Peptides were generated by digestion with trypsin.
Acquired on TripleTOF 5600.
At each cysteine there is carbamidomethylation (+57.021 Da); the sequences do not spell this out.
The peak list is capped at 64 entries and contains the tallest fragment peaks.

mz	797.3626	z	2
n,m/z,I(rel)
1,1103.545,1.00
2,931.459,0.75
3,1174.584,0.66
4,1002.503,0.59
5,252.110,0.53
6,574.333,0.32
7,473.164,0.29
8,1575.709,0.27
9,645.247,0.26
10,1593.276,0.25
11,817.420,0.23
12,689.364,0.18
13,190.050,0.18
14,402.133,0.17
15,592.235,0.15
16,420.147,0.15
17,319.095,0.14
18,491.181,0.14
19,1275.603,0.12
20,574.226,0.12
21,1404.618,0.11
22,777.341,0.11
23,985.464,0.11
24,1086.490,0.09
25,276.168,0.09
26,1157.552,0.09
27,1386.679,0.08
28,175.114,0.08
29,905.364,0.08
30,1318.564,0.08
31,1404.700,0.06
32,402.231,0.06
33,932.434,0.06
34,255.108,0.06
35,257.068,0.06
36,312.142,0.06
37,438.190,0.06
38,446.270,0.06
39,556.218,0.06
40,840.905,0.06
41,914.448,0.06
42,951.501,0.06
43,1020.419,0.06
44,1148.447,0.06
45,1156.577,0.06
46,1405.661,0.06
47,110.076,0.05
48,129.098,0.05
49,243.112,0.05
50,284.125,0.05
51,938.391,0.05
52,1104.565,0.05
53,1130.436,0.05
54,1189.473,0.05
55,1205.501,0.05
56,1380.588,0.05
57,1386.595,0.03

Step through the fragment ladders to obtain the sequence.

The neutral mass of the precursor (m/z 797.3626, 2+) is 1592.711 Da.

y series, read from the C-terminus, starting from water plus a proton (19.018):
y2 276.168: +257.150 = a gap (could be E + K, or R + T, in either order)
y4 446.270: +170.102 = a gap (could be A + V, or G + L/I, in either order)
y5 574.333: +128.063 = Q
y6 689.364: +115.031 = D
y7 817.420: +128.056 = Q
y8 931.459: +114.039 = N
y9 1002.503: +71.044 = A
y10 1103.545: +101.042 = T
y11 1174.584: +71.039 = A
How far from the last y ion to MH+? 419.13 = an unread stretch

From a start of one proton (1.007), the b ions read from the N-terminal end:
b1 190.050: +189.043 = M(+15.99) with the terminal +42.01
b2 319.095: +129.045 = E
b3 420.147: +101.052 = T
b4 491.181: +71.034 = A
b5 592.235: +101.054 = T
b 905.364: +313.129 = an unread stretch
b 1148.447: +243.083 = a gap (could be D + Q, or E + N, or G + W, in either order)
b 1318.564: +170.117 = a gap (could be A + V, or G + L/I, in either order)
Spacing between the final b ion and MH+ minus water: 257.14 = a gap (could be E + K, or R + T, in either order)

So far the sequence reads (ac)-M(ox)ETATANQDQ{170.117}{257.150}, with masses in place of the unread parts.

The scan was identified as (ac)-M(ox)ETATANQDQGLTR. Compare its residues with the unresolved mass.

The gap of 170.117 is GL, calculated 170.106.
The gap of 257.150 is TR, calculated 257.149.
Its calculated mass is 1592.710 Da, and the precursor gives 1592.711.

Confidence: 99%
Peak assignments: 276.168 (y2) | 446.270 (y4) | 574.333 (y5) | 689.364 (y6) | 817.420 (y7) | 931.459 (y8) | 1002.503 (y9) | 1103.545 (y10) | 1174.584 (y11) | 190.050 (b1) | 319.095 (b2) | 420.147 (b3) | 491.181 (b4) | 592.235 (b5) | 905.364 (b8) | 1148.447 (b10) | 1318.564 (b12) | 914.448 (y8-NH3) | 985.464 (y9-NH3) | 1156.577 (y11-H2O) | 1157.552 (y11-NH3) | 1386.679 (y13-H2O) | 402.133 (b3-H2O) | 473.164 (b4-H2O) | 574.226 (b5-H2O) | 645.247 (b6-H2O) | 1130.436 (b10-H2O)